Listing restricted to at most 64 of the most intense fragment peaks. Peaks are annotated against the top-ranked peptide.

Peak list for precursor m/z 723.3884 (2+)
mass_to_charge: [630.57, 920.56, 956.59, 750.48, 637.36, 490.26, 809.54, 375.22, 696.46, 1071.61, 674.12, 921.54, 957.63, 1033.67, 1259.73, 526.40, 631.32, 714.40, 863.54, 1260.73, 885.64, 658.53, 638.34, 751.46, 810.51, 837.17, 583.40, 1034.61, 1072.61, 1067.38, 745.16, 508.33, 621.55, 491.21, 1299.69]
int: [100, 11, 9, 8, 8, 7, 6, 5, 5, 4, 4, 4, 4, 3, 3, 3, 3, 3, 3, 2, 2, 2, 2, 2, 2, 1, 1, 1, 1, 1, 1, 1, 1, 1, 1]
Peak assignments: [(375.22, "y3"), (490.26, "y4"), (491.21, "y4 isotope"), (508.33, "b5-H2O"), (526.40, "b5"), (583.40, "b6"), (630.57, "y11 2+"), (637.36, "y5"), (638.34, "y5 isotope"), (674.12, "y12 2+"), (696.46, "b7"), (714.40, "precursor-H2O 2+"), (750.48, "y6"), (751.46, "y6 isotope"), (809.54, "b8"), (810.51, "b8 isotope"), (863.54, "y7"), (920.56, "y8"), (921.54, "y8 isotope"), (956.59, "b9"), (957.63, "b9 isotope"), (1033.67, "y9"), (1034.61, "y9 isotope"), (1071.61, "b10"), (1072.61, "b10 isotope"), (1259.73, "y11"), (1260.73, "y11 isotope"), (1299.69, "b12")]
Match: VSPELGLIFDPMK, 0.99
Formula: C67H108N14O19S; Calculated mass: 1444.7636 Da; Error: -0.9 ppm; Bond coverage: 10 of 12; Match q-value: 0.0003; Order taken from the database: P3-E4, P11-M12

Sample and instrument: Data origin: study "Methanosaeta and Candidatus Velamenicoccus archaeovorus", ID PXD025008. Recorded for this sample: run type: fraction series; organism: Methanosaeta and Candidatus Velamenicoccus archaeovorus (enrichment culture); material: cells; medium: methanogenic medium with limonene as carbon source; fraction: gel slice 10. Peptides were produced with trypsin as the protease. The mass spectrometer used was LTQ Orbitrap Velos, with CID as the fragmentation method. Fragments were measured at unit resolution, so match them within 0.5 m/z.